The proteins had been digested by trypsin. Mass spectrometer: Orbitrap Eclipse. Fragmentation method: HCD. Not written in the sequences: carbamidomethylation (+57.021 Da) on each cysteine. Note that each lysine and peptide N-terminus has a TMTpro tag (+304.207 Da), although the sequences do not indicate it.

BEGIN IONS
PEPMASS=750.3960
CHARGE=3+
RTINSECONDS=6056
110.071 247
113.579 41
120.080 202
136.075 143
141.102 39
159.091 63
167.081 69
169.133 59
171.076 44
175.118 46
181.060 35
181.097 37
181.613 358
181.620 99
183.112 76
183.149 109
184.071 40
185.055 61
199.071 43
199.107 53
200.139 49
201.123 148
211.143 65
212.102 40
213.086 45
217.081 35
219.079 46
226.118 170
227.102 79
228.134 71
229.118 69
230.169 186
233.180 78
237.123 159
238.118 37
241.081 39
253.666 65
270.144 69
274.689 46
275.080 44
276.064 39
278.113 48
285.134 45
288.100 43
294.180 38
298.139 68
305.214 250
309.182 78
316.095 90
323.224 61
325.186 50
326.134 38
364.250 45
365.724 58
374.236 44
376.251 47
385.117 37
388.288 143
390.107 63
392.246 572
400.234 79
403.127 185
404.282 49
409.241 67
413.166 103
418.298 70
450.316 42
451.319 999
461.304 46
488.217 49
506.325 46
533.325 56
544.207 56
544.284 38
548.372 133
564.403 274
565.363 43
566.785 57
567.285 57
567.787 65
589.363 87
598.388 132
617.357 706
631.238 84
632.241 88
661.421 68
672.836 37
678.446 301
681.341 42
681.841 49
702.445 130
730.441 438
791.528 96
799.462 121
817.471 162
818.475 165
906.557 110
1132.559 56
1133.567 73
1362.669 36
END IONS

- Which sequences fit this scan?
  1) SPQISMS(+79.97)DIDLNLK: 98%

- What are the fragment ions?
  305.214 is intact tag, 364.250 is a1+, 392.246 is b1+, 451.319 is y1+, 461.304 is a2+, 564.403 is y2+, 589.363 is a3+, 617.357 is b3+, 661.421 is y3-NH3+, 678.446 is y3+, 702.445 is a4+, 730.441 is b4+, 791.528 is y4+, 799.462 is b5-H2O+, 817.471 is b5+, 818.475 is b5+ isotope, 906.557 is y5+, 1132.559 is b8-H3PO4+, 1133.567 is b8-H3PO4+ isotope